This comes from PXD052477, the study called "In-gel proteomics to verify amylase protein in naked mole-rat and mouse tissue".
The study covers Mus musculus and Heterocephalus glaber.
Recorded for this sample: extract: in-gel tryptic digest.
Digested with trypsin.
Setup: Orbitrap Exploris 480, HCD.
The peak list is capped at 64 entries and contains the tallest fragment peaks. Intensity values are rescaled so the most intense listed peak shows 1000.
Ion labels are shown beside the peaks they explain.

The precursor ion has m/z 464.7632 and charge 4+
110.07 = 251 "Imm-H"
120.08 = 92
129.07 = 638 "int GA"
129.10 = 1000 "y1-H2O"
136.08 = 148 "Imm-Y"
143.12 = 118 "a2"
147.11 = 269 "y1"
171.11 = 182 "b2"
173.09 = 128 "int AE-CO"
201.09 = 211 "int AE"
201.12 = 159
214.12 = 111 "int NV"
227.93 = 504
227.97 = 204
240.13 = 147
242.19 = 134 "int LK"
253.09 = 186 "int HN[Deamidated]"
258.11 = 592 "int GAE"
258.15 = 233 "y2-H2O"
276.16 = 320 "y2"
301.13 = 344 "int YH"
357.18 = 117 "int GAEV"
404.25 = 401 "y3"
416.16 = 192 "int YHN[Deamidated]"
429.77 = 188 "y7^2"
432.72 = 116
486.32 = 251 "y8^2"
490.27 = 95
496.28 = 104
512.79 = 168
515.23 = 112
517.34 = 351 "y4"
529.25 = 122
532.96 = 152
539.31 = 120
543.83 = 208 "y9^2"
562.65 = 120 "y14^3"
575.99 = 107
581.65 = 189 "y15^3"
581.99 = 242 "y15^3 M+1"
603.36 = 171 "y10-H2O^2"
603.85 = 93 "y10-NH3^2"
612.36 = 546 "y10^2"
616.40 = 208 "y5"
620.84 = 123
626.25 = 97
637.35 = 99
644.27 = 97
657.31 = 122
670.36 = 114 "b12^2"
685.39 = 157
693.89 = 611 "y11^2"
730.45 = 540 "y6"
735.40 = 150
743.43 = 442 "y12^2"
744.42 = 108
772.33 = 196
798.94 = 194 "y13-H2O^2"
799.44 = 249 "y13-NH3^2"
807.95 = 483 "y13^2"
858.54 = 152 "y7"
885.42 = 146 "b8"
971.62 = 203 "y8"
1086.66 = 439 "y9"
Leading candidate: IGAEVYHN[Deamidated]LKNVIKEK
Est. probability: 99%
PTMs: deamidation on N8
Monoisotopic mass: 1855.0203 Da
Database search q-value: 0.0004
Order not fixed by the main ion series: none